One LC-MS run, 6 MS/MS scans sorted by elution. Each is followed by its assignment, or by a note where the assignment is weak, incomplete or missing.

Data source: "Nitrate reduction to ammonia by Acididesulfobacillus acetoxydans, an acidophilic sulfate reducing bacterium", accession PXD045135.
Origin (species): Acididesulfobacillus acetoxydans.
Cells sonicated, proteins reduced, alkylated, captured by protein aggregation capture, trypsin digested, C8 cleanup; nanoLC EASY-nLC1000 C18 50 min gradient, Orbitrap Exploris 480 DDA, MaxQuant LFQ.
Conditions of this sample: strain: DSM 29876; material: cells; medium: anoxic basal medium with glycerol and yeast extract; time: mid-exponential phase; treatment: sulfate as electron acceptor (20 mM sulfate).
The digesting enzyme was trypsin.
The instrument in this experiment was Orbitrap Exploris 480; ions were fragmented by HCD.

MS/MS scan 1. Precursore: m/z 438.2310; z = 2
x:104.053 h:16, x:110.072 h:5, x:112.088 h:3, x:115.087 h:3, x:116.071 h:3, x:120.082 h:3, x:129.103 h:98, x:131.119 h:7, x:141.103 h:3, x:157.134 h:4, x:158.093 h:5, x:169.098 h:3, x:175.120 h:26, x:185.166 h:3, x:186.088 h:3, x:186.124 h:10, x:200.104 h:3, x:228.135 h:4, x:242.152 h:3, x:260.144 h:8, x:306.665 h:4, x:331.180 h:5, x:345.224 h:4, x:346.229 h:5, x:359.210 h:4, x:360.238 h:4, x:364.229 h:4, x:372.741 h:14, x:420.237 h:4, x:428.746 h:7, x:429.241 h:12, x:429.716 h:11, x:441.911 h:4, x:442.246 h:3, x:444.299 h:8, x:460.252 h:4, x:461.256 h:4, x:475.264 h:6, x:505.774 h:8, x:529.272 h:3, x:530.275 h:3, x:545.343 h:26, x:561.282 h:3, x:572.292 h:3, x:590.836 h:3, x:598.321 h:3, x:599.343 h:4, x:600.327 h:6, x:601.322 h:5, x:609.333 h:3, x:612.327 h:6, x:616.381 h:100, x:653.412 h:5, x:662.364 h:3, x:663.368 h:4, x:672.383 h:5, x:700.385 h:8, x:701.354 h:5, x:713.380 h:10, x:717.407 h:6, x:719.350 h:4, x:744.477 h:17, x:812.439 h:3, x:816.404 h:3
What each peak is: -
Candidates, best first: unknown

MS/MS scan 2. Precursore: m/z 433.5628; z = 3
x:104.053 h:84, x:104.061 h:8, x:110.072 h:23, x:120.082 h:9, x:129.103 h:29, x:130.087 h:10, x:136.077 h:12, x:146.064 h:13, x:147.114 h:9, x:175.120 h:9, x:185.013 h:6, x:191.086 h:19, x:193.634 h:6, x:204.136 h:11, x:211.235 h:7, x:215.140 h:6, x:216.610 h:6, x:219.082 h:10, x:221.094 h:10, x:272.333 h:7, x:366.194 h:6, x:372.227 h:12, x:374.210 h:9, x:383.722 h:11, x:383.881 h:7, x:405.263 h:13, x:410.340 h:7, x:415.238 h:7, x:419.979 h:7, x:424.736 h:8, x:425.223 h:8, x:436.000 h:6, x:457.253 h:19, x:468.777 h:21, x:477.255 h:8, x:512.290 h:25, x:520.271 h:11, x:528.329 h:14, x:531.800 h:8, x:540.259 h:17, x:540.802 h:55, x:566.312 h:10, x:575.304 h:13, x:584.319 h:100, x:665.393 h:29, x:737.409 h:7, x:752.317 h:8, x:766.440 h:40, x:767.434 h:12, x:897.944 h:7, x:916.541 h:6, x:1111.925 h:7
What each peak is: -
Candidates, best first: no peptide assigned

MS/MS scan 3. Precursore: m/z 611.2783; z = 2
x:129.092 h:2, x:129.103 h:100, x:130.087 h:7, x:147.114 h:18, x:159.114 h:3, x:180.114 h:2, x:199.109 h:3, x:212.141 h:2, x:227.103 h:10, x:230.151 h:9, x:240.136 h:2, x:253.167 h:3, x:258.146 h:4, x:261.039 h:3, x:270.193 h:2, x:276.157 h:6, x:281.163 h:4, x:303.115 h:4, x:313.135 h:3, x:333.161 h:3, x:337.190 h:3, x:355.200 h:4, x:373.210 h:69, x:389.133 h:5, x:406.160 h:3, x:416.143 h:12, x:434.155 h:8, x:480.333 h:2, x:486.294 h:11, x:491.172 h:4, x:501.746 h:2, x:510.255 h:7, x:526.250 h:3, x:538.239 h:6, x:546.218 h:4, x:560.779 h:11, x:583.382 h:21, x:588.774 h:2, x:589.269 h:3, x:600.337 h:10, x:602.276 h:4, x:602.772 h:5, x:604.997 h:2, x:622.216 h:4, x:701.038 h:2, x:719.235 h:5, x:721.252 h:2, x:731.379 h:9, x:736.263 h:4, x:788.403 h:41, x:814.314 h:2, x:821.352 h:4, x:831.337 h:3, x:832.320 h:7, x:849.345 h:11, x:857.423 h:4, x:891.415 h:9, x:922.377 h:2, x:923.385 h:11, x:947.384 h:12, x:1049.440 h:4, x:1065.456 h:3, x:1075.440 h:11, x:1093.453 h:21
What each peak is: -
Candidates, best first: no reliable match

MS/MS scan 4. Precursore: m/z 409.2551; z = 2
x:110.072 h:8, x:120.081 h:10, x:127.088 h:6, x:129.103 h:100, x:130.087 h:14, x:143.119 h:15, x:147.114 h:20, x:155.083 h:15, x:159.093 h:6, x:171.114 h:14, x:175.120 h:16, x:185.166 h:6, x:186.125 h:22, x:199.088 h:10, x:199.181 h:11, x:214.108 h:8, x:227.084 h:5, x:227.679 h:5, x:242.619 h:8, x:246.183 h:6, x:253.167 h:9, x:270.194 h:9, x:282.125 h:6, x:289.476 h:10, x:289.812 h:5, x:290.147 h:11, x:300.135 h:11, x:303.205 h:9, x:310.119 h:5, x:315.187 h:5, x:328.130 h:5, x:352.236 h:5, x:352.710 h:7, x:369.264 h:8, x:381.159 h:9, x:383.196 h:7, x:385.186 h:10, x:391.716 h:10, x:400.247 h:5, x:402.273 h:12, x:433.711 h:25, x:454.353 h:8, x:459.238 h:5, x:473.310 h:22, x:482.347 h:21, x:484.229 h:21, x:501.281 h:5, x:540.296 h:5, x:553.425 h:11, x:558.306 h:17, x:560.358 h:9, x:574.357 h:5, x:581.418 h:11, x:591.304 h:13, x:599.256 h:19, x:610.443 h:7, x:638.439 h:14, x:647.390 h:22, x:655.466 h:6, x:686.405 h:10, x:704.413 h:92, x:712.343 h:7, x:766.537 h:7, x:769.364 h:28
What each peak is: -
Candidates, best first: no confident match
A peptide near this m/z would explain some peaks: IRVLVGKPGLDGHDR [z=4] - 175.120 (y1), 270.194 (b2), 290.147 (y2), 482.347 (b4), 484.229 (y4), 581.418 (b5), 599.256 (y5), 638.439 (b6), 769.364 (y7)

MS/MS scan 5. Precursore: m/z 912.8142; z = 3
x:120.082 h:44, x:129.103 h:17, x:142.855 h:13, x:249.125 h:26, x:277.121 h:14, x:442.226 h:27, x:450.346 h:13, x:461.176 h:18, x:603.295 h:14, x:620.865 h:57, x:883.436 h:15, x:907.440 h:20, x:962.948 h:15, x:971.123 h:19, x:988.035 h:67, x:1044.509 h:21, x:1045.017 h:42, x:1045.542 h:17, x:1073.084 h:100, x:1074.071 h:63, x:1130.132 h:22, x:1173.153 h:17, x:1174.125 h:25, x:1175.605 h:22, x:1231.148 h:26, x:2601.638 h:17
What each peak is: 120.082 (Imm-F), 249.125 (a2), 277.121 (b2), 461.176 (b4-H2O), 620.865 (y12²⁺), 988.035 (y18²⁺), 1073.084 (y20²⁺), 1173.153 (y22²⁺)
Candidates, best first: {"FEDSIGIFPEFVDGNGVLRLPTTGR": "toss-up"}

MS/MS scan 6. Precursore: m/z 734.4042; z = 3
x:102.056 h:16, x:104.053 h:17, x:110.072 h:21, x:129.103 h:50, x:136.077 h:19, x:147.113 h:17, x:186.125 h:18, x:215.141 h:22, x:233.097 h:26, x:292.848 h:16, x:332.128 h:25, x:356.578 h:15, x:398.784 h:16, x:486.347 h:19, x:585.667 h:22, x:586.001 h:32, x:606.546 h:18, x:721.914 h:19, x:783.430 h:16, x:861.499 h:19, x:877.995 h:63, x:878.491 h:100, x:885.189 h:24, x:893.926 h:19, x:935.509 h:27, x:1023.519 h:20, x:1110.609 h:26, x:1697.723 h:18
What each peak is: -
Candidates, best first: no reliable match